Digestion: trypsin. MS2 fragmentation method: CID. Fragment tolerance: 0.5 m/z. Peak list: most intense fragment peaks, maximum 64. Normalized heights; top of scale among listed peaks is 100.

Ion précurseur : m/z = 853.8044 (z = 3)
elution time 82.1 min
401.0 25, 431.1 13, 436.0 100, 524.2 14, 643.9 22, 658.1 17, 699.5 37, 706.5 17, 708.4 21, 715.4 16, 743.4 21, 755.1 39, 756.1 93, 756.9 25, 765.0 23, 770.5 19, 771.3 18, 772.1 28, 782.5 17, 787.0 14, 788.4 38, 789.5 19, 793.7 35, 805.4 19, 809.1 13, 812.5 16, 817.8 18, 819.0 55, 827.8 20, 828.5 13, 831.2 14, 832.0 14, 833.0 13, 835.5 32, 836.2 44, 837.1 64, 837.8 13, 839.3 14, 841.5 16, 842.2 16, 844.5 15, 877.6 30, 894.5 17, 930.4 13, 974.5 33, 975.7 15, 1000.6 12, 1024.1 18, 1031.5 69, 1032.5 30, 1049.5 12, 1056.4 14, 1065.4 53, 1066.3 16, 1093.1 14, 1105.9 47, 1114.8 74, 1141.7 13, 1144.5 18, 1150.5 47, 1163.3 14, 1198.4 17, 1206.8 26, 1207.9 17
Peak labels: {"431.1": "y4", "788.4": "y7 +DEL", "974.5": "y9 +SV", "1031.5": "y10 +G", "1144.5": "y11 +I", "658.1": "b12^2+", "708.4": "b13^2+ +T", "765.0": "b14^2+ +I", "793.7": "b15^2+ +G", "837.1": "b16^2+ +S", "1065.4": "b20^2+", "1114.8": "b21^2+ +V", "1150.5": "b22^2+ +A", "770.5": "y7-H2O", "524.2": "b5-H2O", "699.5": "b13-H2O^2+", "756.1": "b14-H2O^2+", "877.6": "b17-H2O^2+", "789.5": "y7 isotope", "1032.5": "y10 isotope"}
Possible identities:
- IADELLVHPVQVTIGSVDELVANK (confidence 0.90)
Modified residues: none | Calculated mass: 2558.3956 Da | Precursor error: -1.6 ppm | Share of listed intensity explained: 44%